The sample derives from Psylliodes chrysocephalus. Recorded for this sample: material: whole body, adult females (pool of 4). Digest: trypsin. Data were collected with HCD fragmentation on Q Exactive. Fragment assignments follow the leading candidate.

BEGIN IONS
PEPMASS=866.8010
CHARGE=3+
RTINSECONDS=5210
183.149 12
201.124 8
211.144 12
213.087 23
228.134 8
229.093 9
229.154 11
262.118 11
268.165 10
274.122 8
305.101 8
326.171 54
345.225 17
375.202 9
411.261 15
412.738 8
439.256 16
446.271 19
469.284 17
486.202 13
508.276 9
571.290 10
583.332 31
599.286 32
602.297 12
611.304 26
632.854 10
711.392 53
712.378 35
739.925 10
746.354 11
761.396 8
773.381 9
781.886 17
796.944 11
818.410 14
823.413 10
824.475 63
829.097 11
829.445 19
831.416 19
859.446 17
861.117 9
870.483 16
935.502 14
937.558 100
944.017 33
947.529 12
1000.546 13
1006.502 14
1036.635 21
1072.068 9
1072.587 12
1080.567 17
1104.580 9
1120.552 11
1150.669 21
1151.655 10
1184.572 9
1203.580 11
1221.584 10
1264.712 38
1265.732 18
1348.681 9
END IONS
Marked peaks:
345.23,y3 +AVR
446.27,y4 +T
583.33,y5 +H
711.39,y6 +Q
824.48,y7 +I
412.74,y7++
937.56,y8 +L
469.28,y8++
1036.64,y9 +V
1150.67,y10 +N
1264.71,y11 +N
632.85,y11++
739.93,y13++ +TL
796.94,y14++ +N
870.48,y15++ +F
944.02,y16++ +F
1080.57,y18++ +C(cam)I
211.14,b2 +LP
326.17,b3 +D
439.26,b4 +L
599.29,b5 +C(cam)
712.38,b6 +I
859.45,b7 +F
1006.50,b8 +F
1120.55,b9 +N
935.50,y16-NH3++
1072.07,y18-NH3++
1203.58,b10-H2O
183.15,a2
411.26,a4
571.29,a5
861.12,precursor-NH3+++
213.09,internal-PD
228.13,internal-LN
229.09,internal-NN
262.12,internal-FN
274.12,internal-LC(cam)
486.20,internal-PDLC(cam)
746.35,internal-PDLC(cam)IF
Best hit: LPDLC(cam)IFFNTLNNVLIQHTAVR
Reliability: very likely
Other candidates: PLDLC(cam)IFFNTLNNVLIQHTAVR (long shot)
The peaks leave doubt about the order of one residue pair.
Formula: C118H188N32O32S
Monoisotopic mass: 2597.3788 Da
Precursor error: +0.9 ppm
Matched intensity: 73%
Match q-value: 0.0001
From protein: Small ribosomal subunit protein uS2m (PSYICH_LOCUS9292, A0A9P0D1H3)
Position in protein: 163-184
Protein's organism: Psylliodes chrysocephalus
Precursor neutral mass: 2597.381 Da
Order not fixed by the main ion series: L1-P2, T10-L11, A20-R22